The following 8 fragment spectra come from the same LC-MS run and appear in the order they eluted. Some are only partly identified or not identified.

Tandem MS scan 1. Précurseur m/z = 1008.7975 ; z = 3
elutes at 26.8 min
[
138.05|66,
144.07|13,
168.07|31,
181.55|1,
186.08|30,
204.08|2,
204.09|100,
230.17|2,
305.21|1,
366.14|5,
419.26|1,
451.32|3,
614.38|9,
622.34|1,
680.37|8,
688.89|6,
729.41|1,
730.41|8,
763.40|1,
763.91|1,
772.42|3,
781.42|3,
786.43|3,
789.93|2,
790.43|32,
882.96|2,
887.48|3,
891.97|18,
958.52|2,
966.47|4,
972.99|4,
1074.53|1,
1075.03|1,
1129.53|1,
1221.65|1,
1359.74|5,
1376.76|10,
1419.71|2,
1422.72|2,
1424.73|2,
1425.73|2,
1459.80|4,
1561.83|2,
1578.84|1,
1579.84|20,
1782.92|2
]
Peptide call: [+304.2071]-NATGDYK[+304.2071] plus an N-glycan near 1648 Da; its composition is open
Certainty: fairly confident, 90%
Peak annotations: 138.05 (HexNAc fragment oxonium) | 144.07 (HexNAc fragment oxonium) | 168.07 (HexNAc-2H2O oxonium) | 186.08 (HexNAc-H2O oxonium) | 204.09 (HexNAc oxonium) | 305.21 (tag ion) | 366.14 (HexHexNAc oxonium) | 419.26 (b1+) | 451.32 (y1+) | 614.38 (y2+) | 688.89 (Y0++) | 729.41 (y3+) | 786.43 (y4+) | 790.43 (Y1++) | 887.48 (y5+) | 891.97 (Y2++) | 958.52 (y6+) | 972.99 (Y3++) | 1376.76 (Y0+) | 1579.84 (Y1+) | 1782.92 (Y2+)

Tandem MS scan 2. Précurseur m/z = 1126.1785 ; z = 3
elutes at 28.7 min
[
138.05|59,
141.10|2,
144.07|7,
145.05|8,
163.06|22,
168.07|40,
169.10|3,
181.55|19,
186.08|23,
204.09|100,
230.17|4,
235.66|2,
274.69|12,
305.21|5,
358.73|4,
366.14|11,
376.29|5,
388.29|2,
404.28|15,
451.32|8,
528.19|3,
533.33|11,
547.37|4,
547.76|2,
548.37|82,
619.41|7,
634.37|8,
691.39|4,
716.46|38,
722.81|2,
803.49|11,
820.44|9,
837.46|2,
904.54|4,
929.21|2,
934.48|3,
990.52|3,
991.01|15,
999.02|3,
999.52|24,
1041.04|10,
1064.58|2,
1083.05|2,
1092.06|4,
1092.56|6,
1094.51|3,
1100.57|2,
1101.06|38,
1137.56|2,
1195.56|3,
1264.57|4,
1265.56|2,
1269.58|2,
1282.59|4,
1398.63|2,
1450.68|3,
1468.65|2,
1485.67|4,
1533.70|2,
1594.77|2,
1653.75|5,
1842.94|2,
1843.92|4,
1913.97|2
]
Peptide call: [+304.2071]-VETGEN[+1378.4757]C[+57.0215]TSPAPK[+304.2071]
Certainty: fairly confident, 90%
Chemical formula: C124[13C]14H228N20[15N]4O69S | Backbone bonds with an ion: 12 of 12
Peak annotations: 138.05 (HexNAc fragment oxonium) | 141.10 (internal-PA-CO) | 144.07 (HexNAc fragment oxonium) | 168.07 (HexNAc-2H2O oxonium) | 169.10 (internal-PA) | 186.08 (HexNAc-H2O oxonium) | 204.09 (HexNAc oxonium) | 274.69 (y2++) | 305.21 (tag ion) | 358.73 (y4++) | 366.14 (HexHexNAc oxonium) | 376.29 (a1+) | 404.28 (b1+) | 451.32 (y1+) | 528.19 (Hex2HexNAc oxonium) | 533.33 (b2+) | 548.37 (y2+) | 619.41 (y3+) | 634.37 (b3+) | 691.39 (b4+) | 716.46 (y4+) | 803.49 (y5+) | 820.44 (b5+) | 904.54 (y6+) | 934.48 (b6+) | 999.52 (Y0++) | 1064.58 (y7+) | 1094.51 (b7+) | 1101.06 (Y1++) | 1195.56 (b8+) | 1264.57 (b9-H2O+) | 1265.56 (b9-NH3+) | 1282.59 (b9+) | 1450.68 (b11+) | 1594.77 (y12+)

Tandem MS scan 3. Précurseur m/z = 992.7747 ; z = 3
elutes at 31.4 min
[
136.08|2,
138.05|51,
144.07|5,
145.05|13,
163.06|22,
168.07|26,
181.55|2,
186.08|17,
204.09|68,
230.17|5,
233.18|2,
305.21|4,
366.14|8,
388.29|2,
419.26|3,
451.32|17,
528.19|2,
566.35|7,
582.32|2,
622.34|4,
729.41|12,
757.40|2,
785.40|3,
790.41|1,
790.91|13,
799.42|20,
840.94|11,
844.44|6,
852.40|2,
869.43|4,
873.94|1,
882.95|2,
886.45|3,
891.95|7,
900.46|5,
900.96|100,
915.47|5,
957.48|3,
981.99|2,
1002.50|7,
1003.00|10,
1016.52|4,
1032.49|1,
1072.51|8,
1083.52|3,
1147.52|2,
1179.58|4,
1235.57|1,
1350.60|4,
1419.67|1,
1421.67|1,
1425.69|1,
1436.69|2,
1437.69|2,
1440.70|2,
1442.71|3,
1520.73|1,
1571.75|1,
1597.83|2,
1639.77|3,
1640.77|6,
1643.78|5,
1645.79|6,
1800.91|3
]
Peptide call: [+304.2071]-N[+1378.4757]YTADYDK[+304.2071]
Certainty: fairly confident, 90%
Chemical formula: C111[13C]14H196N14[15N]4O63 | Backbone bonds with an ion: 7 of 7
Peak annotations: 136.08 (immonium Y) | 138.05 (HexNAc fragment oxonium) | 144.07 (HexNAc fragment oxonium) | 168.07 (HexNAc-2H2O oxonium) | 186.08 (HexNAc-H2O oxonium) | 204.09 (HexNAc oxonium) | 305.21 (tag ion) | 366.14 (HexHexNAc oxonium) | 419.26 (b1+) | 451.32 (y1+) | 528.19 (Hex2HexNAc oxonium) | 566.35 (y2+) | 582.32 (b2+) | 729.41 (y3+) | 799.42 (Y0++) | 844.44 (y4+) | 852.40 (b5-NH3+) | 869.43 (b5+) | 900.96 (Y1++) | 915.47 (y5+) | 1002.50 (Y2++) | 1003.00 (Y2++ isotope) | 1016.52 (y6+) | 1032.49 (b6+) | 1083.52 (Y3++) | 1147.52 (b7+) | 1179.58 (y7+) | 1597.83 (Y0+) | 1800.91 (Y1+)

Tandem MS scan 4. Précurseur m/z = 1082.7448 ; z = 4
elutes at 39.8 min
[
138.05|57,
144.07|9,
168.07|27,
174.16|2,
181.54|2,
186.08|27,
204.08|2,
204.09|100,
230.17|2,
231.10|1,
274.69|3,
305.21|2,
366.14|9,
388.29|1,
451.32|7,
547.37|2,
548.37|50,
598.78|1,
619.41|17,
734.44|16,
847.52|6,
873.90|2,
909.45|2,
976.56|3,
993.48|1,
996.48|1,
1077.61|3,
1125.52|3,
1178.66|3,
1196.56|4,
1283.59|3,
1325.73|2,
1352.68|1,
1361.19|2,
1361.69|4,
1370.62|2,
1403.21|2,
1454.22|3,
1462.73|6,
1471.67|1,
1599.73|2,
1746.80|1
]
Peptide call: [+304.2071]-GTNESEASSTQFTTEIDAPK[+304.2071], glycosylated (about 1607 Da of glycan, composition uncertain)
Certainty: fairly confident, 90%
Peak annotations: 138.05 (HexNAc fragment oxonium) | 144.07 (HexNAc fragment oxonium) | 168.07 (HexNAc-2H2O oxonium) | 186.08 (HexNAc-H2O oxonium) | 204.09 (HexNAc oxonium) | 231.10 (internal-TE) | 274.69 (y2++) | 305.21 (tag ion) | 366.14 (HexHexNAc oxonium) | 451.32 (y1+) | 548.37 (y2+) | 619.41 (y3+) | 734.44 (y4+) | 847.52 (y5+) | 976.56 (y6+) | 993.48 (b7+) | 1077.61 (y7+) | 1178.66 (y8+) | 1325.73 (y9+) | 1361.19 (Y0++) | 1361.69 (Y0++ isotope) | 1462.73 (Y1++)

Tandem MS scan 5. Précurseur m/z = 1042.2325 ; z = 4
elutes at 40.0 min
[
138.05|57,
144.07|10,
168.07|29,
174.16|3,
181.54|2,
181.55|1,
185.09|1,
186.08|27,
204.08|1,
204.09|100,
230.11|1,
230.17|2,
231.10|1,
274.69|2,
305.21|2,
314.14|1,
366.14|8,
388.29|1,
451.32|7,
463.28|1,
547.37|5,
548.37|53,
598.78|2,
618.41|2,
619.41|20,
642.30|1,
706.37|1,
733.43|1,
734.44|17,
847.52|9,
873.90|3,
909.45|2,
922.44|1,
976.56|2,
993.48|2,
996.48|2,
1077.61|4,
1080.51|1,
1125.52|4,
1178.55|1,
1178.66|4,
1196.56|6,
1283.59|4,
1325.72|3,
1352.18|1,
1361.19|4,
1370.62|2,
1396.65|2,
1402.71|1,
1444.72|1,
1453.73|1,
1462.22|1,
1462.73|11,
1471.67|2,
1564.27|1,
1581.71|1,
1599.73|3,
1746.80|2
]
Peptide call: [+304.2071]-GTNESEASSTQFTTEIDAPK[+304.2071] with an N-glycan of about 1445 Da, composition not settled
Certainty: fairly confident, 90%
Peak annotations: 138.05 (HexNAc fragment oxonium) | 144.07 (HexNAc fragment oxonium) | 168.07 (HexNAc-2H2O oxonium) | 186.08 (HexNAc-H2O oxonium) | 204.09 (HexNAc oxonium) | 230.11 (internal-TQ) | 231.10 (internal-TE) | 274.69 (y2++) | 305.21 (tag ion) | 366.14 (HexHexNAc oxonium) | 451.32 (y1+) | 463.28 (b2+) | 548.37 (y2+) | 619.41 (y3+) | 706.37 (b4+) | 734.44 (y4+) | 847.52 (y5+) | 922.44 (b6+) | 976.56 (y6+) | 993.48 (b7+) | 1077.61 (y7+) | 1080.51 (b8+) | 1178.66 (y8+) | 1325.72 (y9+) | 1361.19 (Y0++) | 1396.65 (b11+) | 1462.73 (Y1++) | 1564.27 (Y2++)

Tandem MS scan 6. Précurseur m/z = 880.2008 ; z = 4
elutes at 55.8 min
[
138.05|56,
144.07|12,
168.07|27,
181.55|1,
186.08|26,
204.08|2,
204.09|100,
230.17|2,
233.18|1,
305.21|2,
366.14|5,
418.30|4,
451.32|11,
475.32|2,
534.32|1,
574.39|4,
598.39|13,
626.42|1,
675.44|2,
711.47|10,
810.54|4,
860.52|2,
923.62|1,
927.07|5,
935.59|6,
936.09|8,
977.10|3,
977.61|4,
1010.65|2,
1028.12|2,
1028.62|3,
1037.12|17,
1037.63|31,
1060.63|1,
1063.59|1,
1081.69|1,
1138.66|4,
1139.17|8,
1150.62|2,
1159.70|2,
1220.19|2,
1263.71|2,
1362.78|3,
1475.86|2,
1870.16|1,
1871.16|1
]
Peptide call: [+304.2071]-LGVTNASLVLFK[+304.2071] carrying about 1648 Da of N-glycan of unsettled composition
Certainty: fairly confident, 90%
Peak annotations: 138.05 (HexNAc fragment oxonium) | 144.07 (HexNAc fragment oxonium) | 168.07 (HexNAc-2H2O oxonium) | 186.08 (HexNAc-H2O oxonium) | 204.09 (HexNAc oxonium) | 305.21 (tag ion) | 366.14 (HexHexNAc oxonium) | 418.30 (b1+) | 451.32 (y1+) | 475.32 (b2+) | 574.39 (b3+) | 598.39 (y2+) | 675.44 (b4+) | 711.47 (y3+) | 810.54 (y4+) | 860.52 (b6+) | 923.62 (y5+) | 935.59 (Y0++) | 936.09 (Y0++ isotope) | 1010.65 (y6+) | 1037.12 (Y1++) | 1037.63 (Y1++ isotope) | 1060.63 (b8+) | 1081.69 (y7+) | 1138.66 (Y2++) | 1139.17 (Y2++ isotope) | 1159.70 (b9+) | 1870.16 (Y0+) | 1871.16 (Y0+ isotope)

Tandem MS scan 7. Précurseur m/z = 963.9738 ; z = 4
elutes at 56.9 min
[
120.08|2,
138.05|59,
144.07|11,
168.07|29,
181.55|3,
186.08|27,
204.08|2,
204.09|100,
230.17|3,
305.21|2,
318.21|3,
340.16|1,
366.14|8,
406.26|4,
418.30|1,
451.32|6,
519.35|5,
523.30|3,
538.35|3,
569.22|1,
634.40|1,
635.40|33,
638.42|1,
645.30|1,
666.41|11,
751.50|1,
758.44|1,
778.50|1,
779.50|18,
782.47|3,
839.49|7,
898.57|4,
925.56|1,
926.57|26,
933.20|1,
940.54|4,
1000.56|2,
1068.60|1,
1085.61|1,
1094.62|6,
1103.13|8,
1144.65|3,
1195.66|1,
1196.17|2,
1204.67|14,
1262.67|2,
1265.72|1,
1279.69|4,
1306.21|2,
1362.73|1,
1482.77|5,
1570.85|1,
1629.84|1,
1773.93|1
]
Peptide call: [+304.2071]-TLFLFPNQTGFPSK[+304.2071] plus an N-glycan near 1648 Da; its composition is open
Certainty: fairly confident, 90%
Peak annotations: 120.08 (immonium F) | 138.05 (HexNAc fragment oxonium) | 144.07 (HexNAc fragment oxonium) | 168.07 (HexNAc-2H2O oxonium) | 186.08 (HexNAc-H2O oxonium) | 204.09 (HexNAc oxonium) | 305.21 (tag ion) | 318.21 (y3++) | 340.16 (internal-PNQ) | 366.14 (HexHexNAc oxonium) | 406.26 (b1+) | 451.32 (y1+) | 519.35 (b2+) | 538.35 (y2+) | 635.40 (y3+) | 638.42 (a3+) | 645.30 (internal-PNQTGF) | 666.41 (b3+) | 751.50 (a4+) | 779.50 (b4+) | 782.47 (y4+) | 839.49 (y5+) | 898.57 (a5+) | 926.57 (b5+) | 940.54 (y6+) | 1068.60 (y7+) | 1103.13 (Y0++) | 1204.67 (Y1++) | 1262.67 (y9-NH3+) | 1265.72 (b8+) | 1279.69 (y9+) | 1306.21 (Y2++) | 1570.85 (b11+)

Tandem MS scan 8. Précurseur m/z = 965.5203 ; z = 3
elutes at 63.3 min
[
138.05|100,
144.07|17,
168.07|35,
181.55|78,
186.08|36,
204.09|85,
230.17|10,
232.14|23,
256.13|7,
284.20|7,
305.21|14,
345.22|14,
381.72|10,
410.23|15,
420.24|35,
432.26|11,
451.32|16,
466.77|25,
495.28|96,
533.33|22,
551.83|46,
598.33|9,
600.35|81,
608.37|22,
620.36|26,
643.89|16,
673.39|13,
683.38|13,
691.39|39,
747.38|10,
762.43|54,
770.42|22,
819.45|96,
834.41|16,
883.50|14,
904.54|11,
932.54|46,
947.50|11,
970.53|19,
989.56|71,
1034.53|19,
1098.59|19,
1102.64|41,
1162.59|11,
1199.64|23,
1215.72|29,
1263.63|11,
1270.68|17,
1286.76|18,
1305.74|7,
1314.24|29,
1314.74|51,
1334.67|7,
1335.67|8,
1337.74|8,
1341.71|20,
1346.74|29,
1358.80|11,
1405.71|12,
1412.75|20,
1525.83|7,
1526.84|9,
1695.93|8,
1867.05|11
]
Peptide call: unassigned

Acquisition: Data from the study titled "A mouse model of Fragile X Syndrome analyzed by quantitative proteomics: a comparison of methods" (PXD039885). Material from Mus musculus was analysed. Experimental condition: material: cerebellum; tmt mix: wild type and Fmr1 knockout. The protease used was trypsin. The spectra come from Orbitrap Eclipse, and fragmentation was by HCD.